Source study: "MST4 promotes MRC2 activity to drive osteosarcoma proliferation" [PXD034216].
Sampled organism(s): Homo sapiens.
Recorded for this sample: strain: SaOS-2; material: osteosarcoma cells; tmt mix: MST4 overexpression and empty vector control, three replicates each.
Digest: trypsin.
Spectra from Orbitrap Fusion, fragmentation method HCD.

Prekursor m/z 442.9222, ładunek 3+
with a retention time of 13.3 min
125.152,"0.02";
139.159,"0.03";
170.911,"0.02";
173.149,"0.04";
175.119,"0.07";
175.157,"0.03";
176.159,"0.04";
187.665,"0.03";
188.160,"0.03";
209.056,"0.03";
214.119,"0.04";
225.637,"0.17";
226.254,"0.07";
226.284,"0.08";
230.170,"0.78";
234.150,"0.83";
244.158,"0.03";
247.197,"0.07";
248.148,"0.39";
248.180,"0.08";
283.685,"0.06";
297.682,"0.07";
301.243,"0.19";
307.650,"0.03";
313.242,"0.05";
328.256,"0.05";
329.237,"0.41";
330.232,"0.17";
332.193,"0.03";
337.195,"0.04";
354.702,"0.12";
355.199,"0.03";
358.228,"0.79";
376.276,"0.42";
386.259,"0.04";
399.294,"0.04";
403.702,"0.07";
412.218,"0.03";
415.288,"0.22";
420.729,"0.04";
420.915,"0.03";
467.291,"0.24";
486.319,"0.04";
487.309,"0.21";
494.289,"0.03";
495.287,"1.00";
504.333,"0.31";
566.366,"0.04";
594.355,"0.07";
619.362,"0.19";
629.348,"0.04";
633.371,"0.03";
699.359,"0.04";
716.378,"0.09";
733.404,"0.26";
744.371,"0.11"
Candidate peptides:
* [+229.1629]-QHVNDQK[+229.1629]	almost certain, 99%
Formula: C51[13C]8H97N15[15N]2O17
Calculated monoisotopic mass: 1325.7457 Da
Bond coverage: 6 of 6
Observed mass: 1325.745 Da
Order not fixed by the main ion series: none
Annotation:
125.152,"0.02" "?";
139.159,"0.03" "?";
170.911,"0.02" "?";
173.149,"0.04" "?";
175.119,"0.07" "?";
175.157,"0.03" "?";
176.159,"0.04" "?";
187.665,"0.03" "?";
188.160,"0.03" "?";
209.056,"0.03" "?";
214.119,"0.04" "int VN";
225.637,"0.17" "?";
226.254,"0.07" "?";
226.284,"0.08" "?";
230.170,"0.78" "intact tag";
234.150,"0.83" "?";
244.158,"0.03" "y2-NH3^2+";
247.197,"0.07" "?";
248.148,"0.39" "b2^2+";
248.180,"0.08" "?";
283.685,"0.06" "?";
297.682,"0.07" "b3^2+";
301.243,"0.19" "?";
307.650,"0.03" "?";
313.242,"0.05" "?";
328.256,"0.05" "?";
329.237,"0.41" "?";
330.232,"0.17" "a1";
332.193,"0.03" "?";
337.195,"0.04" "?";
354.702,"0.12" "b4^2+";
355.199,"0.03" "?";
358.228,"0.79" "b1";
376.276,"0.42" "y1";
386.259,"0.04" "?";
399.294,"0.04" "?";
403.702,"0.07" "b5-NH3^2+";
412.218,"0.03" "b5^2+";
415.288,"0.22" "?";
420.729,"0.04" "?";
420.915,"0.03" "?";
467.291,"0.24" "a2";
486.319,"0.04" "?";
487.309,"0.21" "y2-NH3";
494.289,"0.03" "?";
495.287,"1.00" "b2";
504.333,"0.31" "y2";
566.366,"0.04" "a3";
594.355,"0.07" "b3";
619.362,"0.19" "y3";
629.348,"0.04" "?";
633.371,"0.03" "?";
699.359,"0.04" "?";
716.378,"0.09" "y4-NH3";
733.404,"0.26" "y4";
744.371,"0.11" "?"